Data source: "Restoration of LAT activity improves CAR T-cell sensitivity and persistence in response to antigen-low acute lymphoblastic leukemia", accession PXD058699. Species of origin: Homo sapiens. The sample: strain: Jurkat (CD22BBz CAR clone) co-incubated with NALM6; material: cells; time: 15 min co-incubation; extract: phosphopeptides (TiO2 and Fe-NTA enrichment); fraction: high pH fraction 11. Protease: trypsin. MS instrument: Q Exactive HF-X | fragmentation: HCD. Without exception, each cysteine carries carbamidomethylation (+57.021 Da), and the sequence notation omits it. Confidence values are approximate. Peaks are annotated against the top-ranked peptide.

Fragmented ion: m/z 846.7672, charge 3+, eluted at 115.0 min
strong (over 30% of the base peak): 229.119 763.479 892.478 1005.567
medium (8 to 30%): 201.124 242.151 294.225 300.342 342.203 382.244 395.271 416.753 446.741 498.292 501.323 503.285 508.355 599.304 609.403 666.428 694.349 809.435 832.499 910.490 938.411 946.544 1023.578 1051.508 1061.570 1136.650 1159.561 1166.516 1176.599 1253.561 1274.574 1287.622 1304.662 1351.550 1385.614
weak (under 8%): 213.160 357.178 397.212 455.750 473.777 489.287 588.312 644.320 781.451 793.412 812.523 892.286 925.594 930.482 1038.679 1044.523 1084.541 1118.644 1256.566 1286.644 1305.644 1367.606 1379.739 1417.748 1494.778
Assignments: 294.23 y2 +LR(+6.02) | 395.27 y3 +T | 508.36 y4 +L | 609.40 y5 +T | 666.43 y6 +G | 763.48 y7 +P | 382.24 y7++ | 930.48 y8 +S(+79.97) | 1044.52 y9 +N | 1159.56 y10 +D | 1274.57 y11 +D | 213.16 b2 +VL | 599.30 b5 +GR(+6.02)S(+79.97) | 809.44 b7 +PL | 910.49 b8 +T | 455.75 b8++ | 1023.58 b9 +I | 1136.65 b10 +L | 1379.74 b12 +QD | 1494.78 b13 +D | 832.50 y8-H3PO4 | 416.75 y8-H3PO4++ | 946.54 y9-H3PO4 | 473.78 y9-H3PO4++ | 1061.57 y10-H3PO4 | 1176.60 y11-H3PO4 | 1256.57 y11-H2O | 1304.66 y12-H3PO4 | 1385.61 y12-NH3 | 1417.75 y13-H3PO4 | 501.32 b5-H3PO4 | 812.52 b8-H3PO4 | 892.48 b8-H2O | 446.74 b8-H2O++ | 925.59 b9-H3PO4 | 1005.57 b9-H2O | 503.29 b9-H2O++ | 1038.68 b10-H3PO4 | 1118.64 b10-H2O | 781.45 a7 | 242.15 internal LQ | 357.18 internal LQD
Match: VLGR(+6.02)S(+79.97)PLTILQDDNS(+79.97)PGTLTLR(+6.02)
Match probability: 99%
Modified residues: a heavy SILAC label on R4, phosphorylation on S5, phosphorylation on S15 and a heavy SILAC label on R22
Formula: C90[13C]12H178N30O40P2
Calculated monoisotopic mass: 2537.2694 Da
Precursor mass error: +4.1 ppm
Bonds covered: 16 of 21
From protein: Cell division cycle-associated protein 3 (CDCA3, Q99618)
Species: Homo sapiens
Measured neutral mass: 2537.280 Da